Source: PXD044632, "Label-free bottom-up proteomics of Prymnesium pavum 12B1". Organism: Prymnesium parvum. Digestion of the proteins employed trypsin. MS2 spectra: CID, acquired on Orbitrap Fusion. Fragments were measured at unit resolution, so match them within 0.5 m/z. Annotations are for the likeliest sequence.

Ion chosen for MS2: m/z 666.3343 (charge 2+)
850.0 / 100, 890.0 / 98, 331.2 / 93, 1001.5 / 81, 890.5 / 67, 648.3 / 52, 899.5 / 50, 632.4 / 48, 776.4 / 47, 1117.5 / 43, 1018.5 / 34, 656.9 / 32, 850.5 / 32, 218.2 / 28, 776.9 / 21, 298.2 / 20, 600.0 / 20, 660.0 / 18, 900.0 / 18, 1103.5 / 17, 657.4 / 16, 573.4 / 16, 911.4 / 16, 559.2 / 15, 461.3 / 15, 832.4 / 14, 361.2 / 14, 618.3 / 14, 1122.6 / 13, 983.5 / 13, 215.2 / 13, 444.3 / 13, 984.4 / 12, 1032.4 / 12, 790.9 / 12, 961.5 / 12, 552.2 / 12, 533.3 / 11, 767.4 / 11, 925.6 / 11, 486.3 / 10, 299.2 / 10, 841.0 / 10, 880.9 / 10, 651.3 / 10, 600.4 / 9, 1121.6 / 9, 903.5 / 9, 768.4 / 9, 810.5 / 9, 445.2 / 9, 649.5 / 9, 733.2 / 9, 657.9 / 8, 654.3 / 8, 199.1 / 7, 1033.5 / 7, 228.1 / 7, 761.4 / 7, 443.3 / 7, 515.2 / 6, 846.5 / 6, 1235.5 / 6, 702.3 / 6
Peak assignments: 331.2 [y3 +PSK]; 444.3 [y4 +I]; 573.4 [y5 +E]; 702.3 [y6 +E]; 903.5 [y8 +SN]; 1018.5 [y9 +D]; 1117.5 [y10 +V]; 559.2 [y10^2]; 215.2 [b2 +TL]; 1001.5 [b9]; 443.3 [y8-H2O^2]; 983.5 [b9-H2O]; 656.9 [precursor-H2O^2]
Plausible peptides:
* TLVDSNEEIPSK [firm, 99%]
Modified residues: none; Calculated mass: 1330.6616 Da; Share of listed intensity explained: 27%; Bonds covered: 7 of 11; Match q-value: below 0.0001; Neutral mass: 1330.654 Da; Residues the ladder does not order: T1-L2, S5-N6, P10-K12